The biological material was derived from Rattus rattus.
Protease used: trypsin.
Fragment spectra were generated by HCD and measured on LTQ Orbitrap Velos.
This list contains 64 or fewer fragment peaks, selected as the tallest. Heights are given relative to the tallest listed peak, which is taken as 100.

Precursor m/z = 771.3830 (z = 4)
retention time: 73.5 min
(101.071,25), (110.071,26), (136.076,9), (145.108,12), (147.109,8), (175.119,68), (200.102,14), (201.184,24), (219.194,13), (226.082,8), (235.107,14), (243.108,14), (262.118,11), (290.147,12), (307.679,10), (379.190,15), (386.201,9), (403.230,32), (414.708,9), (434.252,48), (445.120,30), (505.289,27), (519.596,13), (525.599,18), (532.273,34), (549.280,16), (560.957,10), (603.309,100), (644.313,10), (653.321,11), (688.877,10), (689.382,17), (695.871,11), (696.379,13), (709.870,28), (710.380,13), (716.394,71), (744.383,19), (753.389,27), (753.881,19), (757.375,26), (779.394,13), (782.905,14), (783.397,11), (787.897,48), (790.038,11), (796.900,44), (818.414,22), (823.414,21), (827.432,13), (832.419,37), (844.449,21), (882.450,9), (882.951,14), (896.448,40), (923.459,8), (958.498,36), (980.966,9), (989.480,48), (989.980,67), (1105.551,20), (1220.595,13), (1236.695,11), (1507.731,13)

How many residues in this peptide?
25 residues long.

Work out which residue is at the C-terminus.
Arginine (R)

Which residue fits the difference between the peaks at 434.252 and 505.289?
Delta = 71.037; match: alanine (A) (residue mass 71.037).

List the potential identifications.
[iTRAQ8plex]-EAHDAFRSSLSSAQADFNQLAELDR (0.99)

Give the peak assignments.
101.071 Imm-Q; 110.071 Imm-H; 175.119 y1; 200.102 AQ internal; 243.108 NQ internal; 262.118 FN internal; 290.147 y2; 379.190 b4^2+; 386.201 y3-NH3; 403.230 y3; 414.708 b5^2+; 434.252 b1; 505.289 b2; 532.273 y4; 603.309 y5; 644.313 b9-H2O^2+; 653.321 b9^2+; 709.870 b10^2+; 710.380 b10^2+ isotope; 716.394 y6; 744.383 b11-H2O^2+; 753.389 b11^2+; 753.881 b11^2+ isotope; 757.375 b4; 787.897 b12-H2O^2+; 796.900 b12^2+; 823.414 b13-H2O^2+; 832.419 b13^2+; 844.449 y7; 896.448 b14^2+; 923.459 b15-NH3^2+; 958.498 y8; 980.966 b16-NH3^2+; 989.480 b16^2+; 989.980 b16^2+ isotope; 1105.551 y9; 1220.595 y10

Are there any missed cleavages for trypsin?
1, after R7.

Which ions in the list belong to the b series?
b1, b2, b4, b5, b9, b10, b11, b12, b13, b14 and b16.

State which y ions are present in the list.
y1, y2, y3, y4, y5, y6, y7, y8, y9 and y10.